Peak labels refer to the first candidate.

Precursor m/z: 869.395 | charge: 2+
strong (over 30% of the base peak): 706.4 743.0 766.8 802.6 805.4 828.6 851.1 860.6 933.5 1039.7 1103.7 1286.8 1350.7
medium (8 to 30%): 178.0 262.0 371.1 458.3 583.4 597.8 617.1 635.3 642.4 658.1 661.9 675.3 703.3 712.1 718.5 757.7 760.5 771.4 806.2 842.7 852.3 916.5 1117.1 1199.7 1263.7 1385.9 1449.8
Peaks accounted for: [(706.4, "y7"), (933.5, "y9"), (1103.7, "y11"), (1263.7, "y12"), (1350.7, "y13"), (1449.8, "y14"), (371.1, "b3-NH3"), (458.3, "b4-NH3"), (675.3, "b6-NH3"), (635.3, "b5 or y6"), (805.4, "b7 or y8"), (916.5, "b8-NH3 or y9-NH3"), (860.6, "p-H2O 2+")]
Match: QC[+57.0215]VSC[+57.0215]GIQVAGM[+15.9949]NAAR, 0.99
Modified residues: carbamidomethylation on C2, carbamidomethylation on C5 and oxidation on M12
Chemical formula: C67H116N24O24S3
Intensity explained: 37%
Stretches of unproven order: Q1-C2, G6-I7, Q8-V9, A10-R16

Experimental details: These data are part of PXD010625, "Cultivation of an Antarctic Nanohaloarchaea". The sample: run type: fraction series; organism: Candidatus Nanohaloarchaeum antarcticus with Halorubrum lacusprofundi (enrichment co-culture); material: cells (whole cell protein extract); extract: SDS-PAGE gel slice, in-gel trypsin digest; fraction: gel slice above 315 kDa. The proteins were cleaved with trypsin. MS used: Orbitrap Fusion Lumos. MS2 resolution: low (0.5 m/z tolerance).